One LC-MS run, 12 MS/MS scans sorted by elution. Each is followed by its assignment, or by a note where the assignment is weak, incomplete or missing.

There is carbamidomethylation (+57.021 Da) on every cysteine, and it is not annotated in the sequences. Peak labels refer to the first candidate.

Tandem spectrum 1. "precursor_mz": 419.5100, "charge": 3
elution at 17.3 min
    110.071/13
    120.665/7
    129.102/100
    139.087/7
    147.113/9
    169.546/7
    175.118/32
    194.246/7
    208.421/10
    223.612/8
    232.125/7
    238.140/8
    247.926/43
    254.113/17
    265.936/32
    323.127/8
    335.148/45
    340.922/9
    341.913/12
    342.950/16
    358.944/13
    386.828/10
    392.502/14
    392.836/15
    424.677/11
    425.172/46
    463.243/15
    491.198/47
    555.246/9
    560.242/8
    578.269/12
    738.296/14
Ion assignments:
| m/z | ion |
|---|---|
| 491.198 | y7(2+) |
| 425.172 | y6-NH3(2+) |
| 335.148 | y2 |
| 175.118 | y1 |
| 463.243 | y3 |
| 738.296 | y5 |
| 578.269 | y4 |
| 424.677 | y6-H2O(2+) |
| 555.246 | y8(2+) |
| 223.612 | y3-NH3(2+) |
| 232.125 | y3(2+) |
Peptide call: M[Oxidation]KDQCDKCR (0.99)
Chemical formula: C46H81N17O18S3 | Backbone bonds with an ion: 7 of 8 | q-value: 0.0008 | Neutral mass: 1255.508 Da

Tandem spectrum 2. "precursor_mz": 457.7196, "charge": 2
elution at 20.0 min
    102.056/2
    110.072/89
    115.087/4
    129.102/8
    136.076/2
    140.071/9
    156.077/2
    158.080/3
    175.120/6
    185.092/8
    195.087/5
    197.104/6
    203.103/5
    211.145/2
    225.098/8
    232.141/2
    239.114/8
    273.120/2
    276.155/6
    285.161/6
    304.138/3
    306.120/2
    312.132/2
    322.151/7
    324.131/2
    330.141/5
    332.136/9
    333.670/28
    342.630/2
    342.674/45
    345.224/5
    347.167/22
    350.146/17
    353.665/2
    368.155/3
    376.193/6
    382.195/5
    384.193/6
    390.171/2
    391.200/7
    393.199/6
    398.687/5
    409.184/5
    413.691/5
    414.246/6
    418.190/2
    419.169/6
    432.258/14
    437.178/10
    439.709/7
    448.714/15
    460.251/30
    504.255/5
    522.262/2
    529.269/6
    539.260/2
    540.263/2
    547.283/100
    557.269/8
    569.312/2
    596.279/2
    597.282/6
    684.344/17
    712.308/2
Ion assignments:
| m/z | ion |
|---|---|
| 547.283 | y5 |
| 110.072 | Imm-H |
| 342.674 | y6(2+) |
| 460.251 | y4 |
| 333.670 | y6-H2O(2+) |
| 347.167 | y3 |
| 684.344 | y6 |
| 350.146 | b3-H2O |
| 448.714 | precursor-H2O(2+) |
| 437.178 | b4-H2O |
| 225.098 | HS internal |
| 239.114 | TH internal |
| 391.200 | b7(2+) |
| 393.199 | y7(2+) |
| 197.104 | HS-CO internal |
| 414.246 | SIGR internal |
| 529.269 | y5-H2O |
| 384.193 | y7-H2O(2+) |
| 203.103 | a2 |
| 382.195 | b7-H2O(2+) |
| 330.141 | y3-NH3 |
| 368.155 | b3 |
| 102.056 | a1 |
| 273.120 | y2-NH3 |
Peptide call: ETHSIGRD (0.99)
Chemical formula: C36H59N13O15 | Backbone bonds with an ion: 6 of 7 | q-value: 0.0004 | Neutral mass: 913.425 Da

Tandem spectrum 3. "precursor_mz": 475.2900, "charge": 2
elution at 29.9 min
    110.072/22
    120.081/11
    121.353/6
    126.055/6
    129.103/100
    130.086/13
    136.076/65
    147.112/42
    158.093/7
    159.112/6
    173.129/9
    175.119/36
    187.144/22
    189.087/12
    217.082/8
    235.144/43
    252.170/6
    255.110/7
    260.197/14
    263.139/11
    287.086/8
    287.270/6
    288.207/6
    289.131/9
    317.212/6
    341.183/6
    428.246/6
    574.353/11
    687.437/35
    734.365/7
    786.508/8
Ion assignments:
| m/z | ion |
|---|---|
| 129.103 | y1-H2O |
| 136.076 | Imm-Y |
| 235.144 | a2 |
| 147.112 | y1 |
| 687.437 | y6 |
| 260.197 | y2 |
| 130.086 | y1-NH3 |
| 263.139 | b2 |
| 574.353 | y5 |
| 786.508 | y7 |
| 317.212 | y3 |
| 428.246 | y4-H2O |
Peptide call: YVLKEGLK (0.99)
Chemical formula: C45H76N10O12 | Backbone bonds with an ion: 6 of 7 | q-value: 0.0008 | Neutral mass: 948.565 Da

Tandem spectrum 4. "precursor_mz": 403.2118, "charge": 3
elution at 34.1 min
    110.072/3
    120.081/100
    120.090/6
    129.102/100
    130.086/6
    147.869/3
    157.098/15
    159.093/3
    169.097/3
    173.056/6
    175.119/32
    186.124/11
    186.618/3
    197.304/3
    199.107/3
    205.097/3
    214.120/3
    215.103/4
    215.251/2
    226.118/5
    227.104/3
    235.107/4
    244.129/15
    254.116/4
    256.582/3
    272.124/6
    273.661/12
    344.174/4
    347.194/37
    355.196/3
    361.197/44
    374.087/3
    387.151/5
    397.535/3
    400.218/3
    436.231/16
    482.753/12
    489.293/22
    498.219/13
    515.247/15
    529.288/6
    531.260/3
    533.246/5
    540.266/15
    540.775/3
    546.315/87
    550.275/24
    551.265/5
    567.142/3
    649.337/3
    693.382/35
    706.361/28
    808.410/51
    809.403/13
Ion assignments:
| m/z | ion |
|---|---|
| 120.081 | Imm-F |
| 129.102 | GV-CO internal |
| 546.315 | y4 |
| 808.410 | y6 |
| 361.197 | y2 |
| 347.194 | y5(2+) |
| 693.382 | y5 |
| 175.119 | y1 |
| 489.293 | y3 |
| 244.129 | b2 |
| 157.098 | GV internal |
| 540.266 | y9(2+) |
| 515.247 | b5 |
| 498.219 | b5-NH3 |
| 482.753 | y8(2+) |
| 273.661 | y4(2+) |
| 186.124 | GK internal |
| 272.124 | DGV internal |
| 173.056 | DG internal |
| 529.288 | y4-NH3 |
| 387.151 | DGVD internal |
| 226.118 | b2-H2O |
| 344.174 | y2-NH3 |
| 215.103 | VD internal |
| 400.218 | b4 |
| 205.097 | FG internal |
| 397.535 | precursor-NH3(3+) |
| 531.260 | y9-H2O(2+) |
| 227.104 | b2-NH3 |
| 159.093 | Imm-W |
Peptide call: KDGVDFGKWR (0.99)
Chemical formula: C55H82N16O15 | Backbone bonds with an ion: 8 of 9 | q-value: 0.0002 | Neutral mass: 1206.614 Da

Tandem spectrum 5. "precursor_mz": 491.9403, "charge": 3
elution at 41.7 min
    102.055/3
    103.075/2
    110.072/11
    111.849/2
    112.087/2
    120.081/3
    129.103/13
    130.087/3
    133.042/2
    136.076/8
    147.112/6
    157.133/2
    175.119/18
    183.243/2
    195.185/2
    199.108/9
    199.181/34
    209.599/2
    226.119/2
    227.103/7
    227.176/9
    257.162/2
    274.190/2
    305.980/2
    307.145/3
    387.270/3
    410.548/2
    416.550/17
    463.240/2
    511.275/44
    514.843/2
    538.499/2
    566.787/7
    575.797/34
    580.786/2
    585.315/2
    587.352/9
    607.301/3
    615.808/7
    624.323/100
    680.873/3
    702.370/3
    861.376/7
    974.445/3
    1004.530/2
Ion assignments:
| m/z | ion |
|---|---|
| 624.323 | y10(2+) |
| 511.275 | y8(2+) |
| 199.181 | a2 |
| 575.797 | y9(2+) |
| 175.119 | y1 |
| 416.550 | y10(3+) |
| 227.176 | b2 |
| 199.108 | PE-CO internal |
| 587.352 | y5 |
| 136.076 | Imm-Y |
| 615.808 | y10-NH3(2+) |
| 227.103 | PE internal |
| 566.787 | y9-H2O(2+) |
| 387.270 | y3 |
| 702.370 | y6 |
| 102.055 | Imm-E |
| 680.873 | y11(2+) |
| 1004.530 | y8-NH3 |
| 112.087 | Imm-R-NH3 |
| 257.162 | y2-NH3 |
| 274.190 | y2 |
Peptide call: LLPEYRDAEIVR (0.99)
Chemical formula: C66H108N18O20 | Backbone bonds with an ion: 9 of 11 | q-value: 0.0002 | Neutral mass: 1472.799 Da

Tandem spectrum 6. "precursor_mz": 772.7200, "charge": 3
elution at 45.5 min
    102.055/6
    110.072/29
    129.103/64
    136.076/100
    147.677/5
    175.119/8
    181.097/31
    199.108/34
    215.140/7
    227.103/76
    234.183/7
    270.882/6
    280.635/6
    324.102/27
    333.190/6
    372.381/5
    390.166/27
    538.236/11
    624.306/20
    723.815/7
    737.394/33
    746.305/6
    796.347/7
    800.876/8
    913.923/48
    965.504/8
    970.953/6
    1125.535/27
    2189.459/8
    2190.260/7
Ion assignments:
| m/z | ion |
|---|---|
| 136.076 | Imm-Y |
| 227.103 | PE internal |
| 913.923 | y15(2+) |
| 199.108 | PE-CO internal |
| 737.394 | y6 |
| 1125.535 | y9 |
| 624.306 | y5 |
| 800.876 | y13(2+) |
| 965.504 | y8 |
| 175.119 | y1 |
| 102.055 | Imm-E |
| 333.190 | y3 |
Peptide call: KTFLPEMSEKCEVLQYSAR (0.90)
Chemical formula: C101H162N26O32S2 | Backbone bonds with an ion: 8 of 18 | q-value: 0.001 | Neutral mass: 2315.138 Da

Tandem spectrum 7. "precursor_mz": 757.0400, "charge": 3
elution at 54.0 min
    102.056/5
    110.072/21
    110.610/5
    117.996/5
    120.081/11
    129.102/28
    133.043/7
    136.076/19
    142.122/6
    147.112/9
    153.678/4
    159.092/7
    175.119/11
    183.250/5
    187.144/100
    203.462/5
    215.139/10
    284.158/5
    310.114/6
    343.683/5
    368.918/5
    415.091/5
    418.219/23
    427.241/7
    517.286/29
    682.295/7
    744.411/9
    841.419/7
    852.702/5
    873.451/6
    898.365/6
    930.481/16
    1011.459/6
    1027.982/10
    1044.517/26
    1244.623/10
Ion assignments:
| m/z | ion |
|---|---|
| 187.144 | a2 |
| 517.286 | y4 |
| 1044.517 | y9 |
| 418.219 | y3 |
| 110.072 | Imm-H |
| 930.481 | y8 |
| 175.119 | y1 |
| 215.139 | b2 |
| 1027.982 | y18(2+) |
| 1244.623 | y11 |
| 744.411 | y6 |
| 159.092 | Imm-W |
| 133.043 | Imm-C(cam) |
| 873.451 | y7 |
| 310.114 | GDH internal |
| 102.056 | Imm-E |
Peptide call: TICVGDHIESINGENIVGWR (0.90)
Chemical formula: C97H153N29O32S | Backbone bonds with an ion: 9 of 19 | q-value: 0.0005 | Neutral mass: 2268.098 Da

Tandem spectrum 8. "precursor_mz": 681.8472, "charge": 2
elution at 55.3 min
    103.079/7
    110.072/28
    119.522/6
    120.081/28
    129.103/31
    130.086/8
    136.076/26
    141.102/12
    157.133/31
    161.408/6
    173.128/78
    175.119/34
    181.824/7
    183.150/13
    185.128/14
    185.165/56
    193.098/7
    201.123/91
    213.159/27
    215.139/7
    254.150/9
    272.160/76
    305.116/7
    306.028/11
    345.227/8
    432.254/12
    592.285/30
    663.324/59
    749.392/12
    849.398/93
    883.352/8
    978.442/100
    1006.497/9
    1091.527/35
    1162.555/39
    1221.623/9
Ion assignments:
| m/z | ion |
|---|---|
| 978.442 | y8 |
| 849.398 | y7 |
| 201.123 | b2 |
| 173.128 | a2 |
| 272.160 | b3 |
| 663.324 | y6 |
| 1162.555 | y10 |
| 1091.527 | y9 |
| 175.119 | y1 |
| 157.133 | LA-CO internal |
| 592.285 | y5 |
| 185.128 | LA internal |
| 432.254 | y4 |
| 254.150 | b3-H2O |
| 345.227 | y3 |
Peptide call: SLALEWACSGIR (0.99)
Chemical formula: C59H95N17O18S | Backbone bonds with an ion: 9 of 11 | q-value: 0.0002 | Neutral mass: 1361.680 Da

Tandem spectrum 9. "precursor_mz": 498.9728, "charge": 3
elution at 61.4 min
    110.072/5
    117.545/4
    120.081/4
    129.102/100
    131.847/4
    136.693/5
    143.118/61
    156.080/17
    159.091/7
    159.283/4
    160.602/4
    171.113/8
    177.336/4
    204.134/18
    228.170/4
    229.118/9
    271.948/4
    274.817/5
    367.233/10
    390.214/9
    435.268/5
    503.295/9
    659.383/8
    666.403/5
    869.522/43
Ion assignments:
| m/z | ion |
|---|---|
| 129.102 | y1-H2O |
| 143.118 | a2 |
| 869.522 | y8 |
| 204.134 | y2 |
| 367.233 | PLGV internal |
| 390.214 | y3 |
| 229.118 | ID internal |
| 503.295 | y4 |
| 171.113 | b2 |
| 659.383 | y6 |
| 159.091 | Imm-W |
| 435.268 | y8(2+) |
| 228.170 | VK internal |
Peptide call: GLIDVKPLGVIWGK (0.90)
Chemical formula: C72H119N17O17 | Backbone bonds with an ion: 6 of 13 | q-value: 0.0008 | Neutral mass: 1493.897 Da

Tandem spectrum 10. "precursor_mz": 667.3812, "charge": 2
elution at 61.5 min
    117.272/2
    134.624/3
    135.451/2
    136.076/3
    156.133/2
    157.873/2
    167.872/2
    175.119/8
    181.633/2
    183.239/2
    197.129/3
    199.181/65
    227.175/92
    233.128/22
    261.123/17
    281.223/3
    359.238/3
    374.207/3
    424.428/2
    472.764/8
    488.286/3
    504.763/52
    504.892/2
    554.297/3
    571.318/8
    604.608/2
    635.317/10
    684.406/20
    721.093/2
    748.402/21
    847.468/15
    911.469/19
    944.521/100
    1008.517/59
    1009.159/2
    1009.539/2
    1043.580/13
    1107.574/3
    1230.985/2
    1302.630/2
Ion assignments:
| m/z | ion |
|---|---|
| 944.521 | y8-CH4SO |
| 227.175 | b2 |
| 199.181 | a2 |
| 1008.517 | y8 |
| 504.763 | y8(2+) |
| 233.128 | PY-CO internal |
| 748.402 | y6 |
| 684.406 | y6-CH4SO |
| 911.469 | y7 |
| 261.123 | PY internal |
| 847.468 | y7-CH4SO |
| 635.317 | y5 |
| 472.764 | y8-CH4SO(2+) |
| 571.318 | y5-CH4SO |
| 175.119 | y1 |
| 136.076 | Imm-Y |
| 488.286 | y4 |
| 374.207 | PYL internal |
| 554.297 | y9(2+) |
| 359.238 | y3 |
| 197.129 | VP internal |
Peptide call: LLVPYLM[Oxidation]EAIR (0.99)
Chemical formula: C62H104N14O16S | Backbone bonds with an ion: 8 of 10 | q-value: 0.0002 | Neutral mass: 1332.748 Da

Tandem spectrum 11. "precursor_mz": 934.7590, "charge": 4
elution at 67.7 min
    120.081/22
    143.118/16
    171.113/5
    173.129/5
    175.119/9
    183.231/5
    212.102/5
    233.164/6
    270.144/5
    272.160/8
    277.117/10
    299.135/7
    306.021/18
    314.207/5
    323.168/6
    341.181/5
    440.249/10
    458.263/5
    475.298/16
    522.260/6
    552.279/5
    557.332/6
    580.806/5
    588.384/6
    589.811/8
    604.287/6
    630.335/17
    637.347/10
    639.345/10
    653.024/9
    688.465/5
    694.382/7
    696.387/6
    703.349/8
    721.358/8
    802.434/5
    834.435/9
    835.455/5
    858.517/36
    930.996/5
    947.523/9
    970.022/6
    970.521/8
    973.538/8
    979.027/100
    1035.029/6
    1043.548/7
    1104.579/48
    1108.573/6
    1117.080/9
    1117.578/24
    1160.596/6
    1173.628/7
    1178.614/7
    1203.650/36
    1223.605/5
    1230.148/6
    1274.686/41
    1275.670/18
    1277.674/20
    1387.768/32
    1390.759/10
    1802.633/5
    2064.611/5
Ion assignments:
| m/z | ion |
|---|---|
| 979.027 | y19(2+) |
| 1104.579 | y10 |
| 1274.686 | y12 |
| 858.517 | y8 |
| 1203.650 | y11 |
| 1387.768 | y13 |
| 120.081 | Imm-F |
| 1277.674 | b13 |
| 630.335 | b13-H2O(2+) |
| 143.118 | a2 |
| 475.298 | y4 |
| 277.117 | FE internal |
| 440.249 | b5-H2O |
| 639.345 | b13(2+) |
| 1390.759 | b14 |
| 175.119 | y1 |
| 653.024 | y19(3+) |
| 1117.080 | y21(2+) |
| 589.811 | b12(2+) |
| 970.521 | y19-NH3(2+) |
| 973.538 | y9 |
| 272.160 | b3 |
| 1043.548 | y20(2+) |
| 1178.614 | b12 |
| 1173.628 | y22(2+) |
| 694.382 | y13(2+) |
| 299.135 | PSN internal |
| 557.332 | b6 |
| 1160.596 | b12-H2O |
| 588.384 | y5 |
| 970.022 | y19-H2O(2+) |
| 1108.573 | y21-NH3(2+) |
| 1035.029 | y20-NH3(2+) |
| 171.113 | b2 |
| 580.806 | b12-H2O(2+) |
| 458.263 | b5 |
| 341.181 | b4-H2O |
| 314.207 | TVL internal |
Peptide call: GITSVVPSHQATVLLFEPSNGTLLAVMDGNVITAKR (0.99)
Chemical formula: C165H275N45O51S | Backbone bonds with an ion: 19 of 35 | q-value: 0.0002 | Neutral mass: 3735.007 Da

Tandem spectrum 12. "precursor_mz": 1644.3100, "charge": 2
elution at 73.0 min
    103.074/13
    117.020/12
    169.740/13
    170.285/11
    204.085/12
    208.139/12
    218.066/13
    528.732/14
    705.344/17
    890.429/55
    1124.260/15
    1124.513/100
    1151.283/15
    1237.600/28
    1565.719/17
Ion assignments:
| m/z | ion |
|---|---|
| 1124.513 | y11 |
| 890.429 | y9 |
| 1237.600 | y12 |
| 705.344 | y7 |
Peptide call: ELQAGTPLSLFGDTYETQVIAYGQGSSEGLR (0.60)
Neutral mass: 3286.605 Da

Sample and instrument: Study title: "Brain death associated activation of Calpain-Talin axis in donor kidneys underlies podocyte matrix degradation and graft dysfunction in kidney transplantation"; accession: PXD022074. The sample was obtained from Homo sapiens. Sample conditions: run type: fraction series; material: kidney cortex biopsy, pooled; fraction: gel slice 16. The digest was prepared with trypsin. The mass spectrometer was Q Exactive HF.